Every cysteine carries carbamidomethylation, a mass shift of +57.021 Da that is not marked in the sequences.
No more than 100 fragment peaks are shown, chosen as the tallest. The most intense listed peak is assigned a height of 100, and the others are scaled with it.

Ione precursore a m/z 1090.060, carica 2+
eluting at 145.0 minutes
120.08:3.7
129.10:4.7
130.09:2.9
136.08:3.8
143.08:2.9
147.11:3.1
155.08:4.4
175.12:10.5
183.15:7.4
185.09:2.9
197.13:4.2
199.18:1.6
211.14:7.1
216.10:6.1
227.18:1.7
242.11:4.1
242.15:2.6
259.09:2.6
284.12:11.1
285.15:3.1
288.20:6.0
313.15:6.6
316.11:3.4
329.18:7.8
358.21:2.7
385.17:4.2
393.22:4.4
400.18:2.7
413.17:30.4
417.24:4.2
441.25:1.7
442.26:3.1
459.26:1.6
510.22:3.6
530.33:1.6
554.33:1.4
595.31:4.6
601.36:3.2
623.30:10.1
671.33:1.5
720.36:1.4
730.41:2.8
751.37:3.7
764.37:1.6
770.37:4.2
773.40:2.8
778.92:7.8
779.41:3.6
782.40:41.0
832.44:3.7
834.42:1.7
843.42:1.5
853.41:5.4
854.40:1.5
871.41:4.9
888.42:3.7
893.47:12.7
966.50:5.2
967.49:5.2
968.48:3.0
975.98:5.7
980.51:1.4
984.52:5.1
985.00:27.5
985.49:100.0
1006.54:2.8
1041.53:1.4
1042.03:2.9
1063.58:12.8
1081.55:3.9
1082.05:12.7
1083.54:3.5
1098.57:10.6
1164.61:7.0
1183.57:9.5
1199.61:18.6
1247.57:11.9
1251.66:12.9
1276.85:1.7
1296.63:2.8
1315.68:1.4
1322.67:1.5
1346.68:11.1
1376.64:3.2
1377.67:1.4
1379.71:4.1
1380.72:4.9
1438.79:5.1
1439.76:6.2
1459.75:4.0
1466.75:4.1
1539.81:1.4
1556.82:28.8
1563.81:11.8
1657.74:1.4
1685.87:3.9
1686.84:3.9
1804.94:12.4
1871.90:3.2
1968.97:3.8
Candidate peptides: {"PLPGEEPLFTIPHTQEAFR": 0.99}
Formula: C101H151N25O29; Explained intensity: 54%; Cleavages seen: 14 of 18; Protein: Tyrosine-protein kinase BAZ1B (BAZ1B, Q9UIG0); Residues: 15-33; Order not shown by the fragments: G4-E5, T14-E16, A17-F18
Matched peaks:
  120.08 imm. F
  155.08 internal PG
  175.12 y1
  183.15 a2
  211.14 b2
  259.09 internal EE
  284.12 internal PGE
  316.11 internal GEE
  358.21 internal PLF
  393.22 y3
  413.17 internal PGEE
  459.26 internal PLFT
  510.22 internal PGEEP
  595.31 a6
  623.30 b6
  720.36 b7
  751.37 y6
  778.92 y13^2
  834.42 y14-H2O^2
  843.42 y14^2
  871.41 y7-NH3
  888.42 y7
  967.49 y8-H2O
  968.48 y8-NH3
  975.98 y17-H2O^2
  980.51 b9
  985.00 y17^2
  985.49 y8
  1041.53 y18^2
  1042.03 y18^2 M+1
  1081.55 b10
  1098.57 y9
  1199.61 y10
  1346.68 y11
  1459.75 y12
  1539.81 y13-NH3
  1556.82 y13
  1685.87 y14
  1871.90 y16
  1968.97 y17

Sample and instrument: Organism: Homo sapiens. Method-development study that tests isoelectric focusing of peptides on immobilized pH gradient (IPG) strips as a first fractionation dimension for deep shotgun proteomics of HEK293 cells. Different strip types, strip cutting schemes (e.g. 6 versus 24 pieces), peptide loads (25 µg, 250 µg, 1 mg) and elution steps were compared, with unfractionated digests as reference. The sample: run type: fraction series; strain: HEK293; material: cells; dose: 250 µg peptide; fraction: 03. Proteolytic enzyme: trypsin. Fragmentation mode: HCD.